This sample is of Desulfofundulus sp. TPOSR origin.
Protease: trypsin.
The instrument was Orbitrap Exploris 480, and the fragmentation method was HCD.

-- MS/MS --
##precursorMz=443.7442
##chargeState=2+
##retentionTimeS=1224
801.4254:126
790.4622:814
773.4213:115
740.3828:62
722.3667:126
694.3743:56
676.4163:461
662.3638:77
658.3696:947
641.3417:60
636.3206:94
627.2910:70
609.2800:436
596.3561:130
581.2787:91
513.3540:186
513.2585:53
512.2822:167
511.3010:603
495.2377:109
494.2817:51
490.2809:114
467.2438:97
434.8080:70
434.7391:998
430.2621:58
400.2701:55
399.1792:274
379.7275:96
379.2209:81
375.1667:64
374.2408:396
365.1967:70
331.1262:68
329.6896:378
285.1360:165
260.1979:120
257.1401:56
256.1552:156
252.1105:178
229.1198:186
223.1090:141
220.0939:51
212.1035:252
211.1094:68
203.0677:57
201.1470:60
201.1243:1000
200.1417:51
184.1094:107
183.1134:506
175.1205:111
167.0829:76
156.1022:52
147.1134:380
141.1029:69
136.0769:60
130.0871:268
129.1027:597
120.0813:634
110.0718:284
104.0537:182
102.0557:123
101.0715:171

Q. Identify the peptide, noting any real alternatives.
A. EVFHNLK (confident)

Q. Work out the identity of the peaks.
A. y1 = 147.1134 | y2 = 260.1979 | y3 = 374.2408 | y4 = 511.3010 | y4^2 = 256.1552 | y5 = 658.3696 | y5^2 = 329.6896 | y6^2 = 379.2209 | b2 = 229.1198 | b5 = 627.2910 | b6 = 740.3828 | y1-H2O = 129.1027 | y1-NH3 = 130.0871 | y5-NH3 = 641.3417 | b2-H2O = 211.1094 | b4-H2O = 495.2377 | b5-H2O = 609.2800 | b6-H2O = 722.3667 | a1 = 102.0557 | a2 = 201.1243 | prec-H2O^2 = 434.7391 | int HN = 252.1105 | int FH-CO = 257.1401 | int FH = 285.1360 | int HNL = 365.1967 | int FHN = 399.1792 | imm(H) = 110.0718 | imm(F) = 120.0813

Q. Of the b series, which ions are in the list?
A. b2, b5 and b6.

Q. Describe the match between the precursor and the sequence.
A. theoretical_mz=443.7427; error=+3.4 ppm.

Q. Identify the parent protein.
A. Enolase (eno, A0A1M6C4K1, Desulfofundulus thermosubterraneus), residues 185 to 191.

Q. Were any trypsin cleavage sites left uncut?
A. No missed sites.